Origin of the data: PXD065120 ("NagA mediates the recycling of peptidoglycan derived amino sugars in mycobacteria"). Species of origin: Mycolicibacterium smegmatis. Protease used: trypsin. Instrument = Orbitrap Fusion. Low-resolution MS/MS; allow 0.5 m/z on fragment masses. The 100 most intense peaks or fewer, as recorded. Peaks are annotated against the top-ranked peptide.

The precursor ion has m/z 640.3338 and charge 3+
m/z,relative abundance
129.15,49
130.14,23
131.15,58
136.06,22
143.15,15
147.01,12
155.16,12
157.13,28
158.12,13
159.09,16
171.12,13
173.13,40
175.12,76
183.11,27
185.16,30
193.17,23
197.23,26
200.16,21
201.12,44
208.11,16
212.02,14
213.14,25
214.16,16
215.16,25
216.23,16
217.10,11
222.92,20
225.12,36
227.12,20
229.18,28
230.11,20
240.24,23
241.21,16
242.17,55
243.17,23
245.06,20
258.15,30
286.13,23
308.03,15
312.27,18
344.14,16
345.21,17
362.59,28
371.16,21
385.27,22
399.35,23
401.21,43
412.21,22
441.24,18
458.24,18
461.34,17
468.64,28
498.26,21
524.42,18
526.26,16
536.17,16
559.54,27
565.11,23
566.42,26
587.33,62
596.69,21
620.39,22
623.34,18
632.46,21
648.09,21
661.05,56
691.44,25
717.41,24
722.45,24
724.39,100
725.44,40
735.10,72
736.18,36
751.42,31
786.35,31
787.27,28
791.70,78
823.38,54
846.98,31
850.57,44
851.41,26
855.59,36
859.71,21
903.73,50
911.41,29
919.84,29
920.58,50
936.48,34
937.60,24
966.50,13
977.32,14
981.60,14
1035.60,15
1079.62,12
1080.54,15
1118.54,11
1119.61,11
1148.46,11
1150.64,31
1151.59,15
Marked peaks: 175.12 is y1 +R, 401.21 is y3 +PE, 201.12 is y3^2+, 587.33 is y5 +GE, 724.39 is y6 +H, 823.38 is y7 +V, 936.48 is y8 +L, 1035.60 is y9 +V, 1150.64 is y10 +D, 632.46 is y11^2+ +L, 661.05 is y12^2+ +G, 717.41 is y13^2+ +L, 903.73 is y16^2+ +QED, 242.17 is b2 +LQ, 371.16 is b3 +E, 157.13 is y1-H2O, 286.13 is y2-H2O, 225.12 is b2-NH3, 458.24 is a4, 725.44 is y6 isotope, 937.60 is y8 isotope, 1151.59 is y10 isotope
Candidate sequences:
1. LQEDLGLDVLVHGEPER: very strong, 99%
Modifications: none; Chemical formula: C83H135N23O29; Theoretical neutral mass: 1917.9796 Da; Mass error: -0.0 ppm; Share of listed intensity explained: 32%; Bond coverage: 14 of 16; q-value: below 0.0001; Source protein: 5-methyltetrahydropteroyltriglutamate--homocysteine methyltransferase (metE, A0R6Q9); Residues: 488-504; Observed mass: 1917.980 Da; Residues the ladder does not order: G13-E14, P15-E16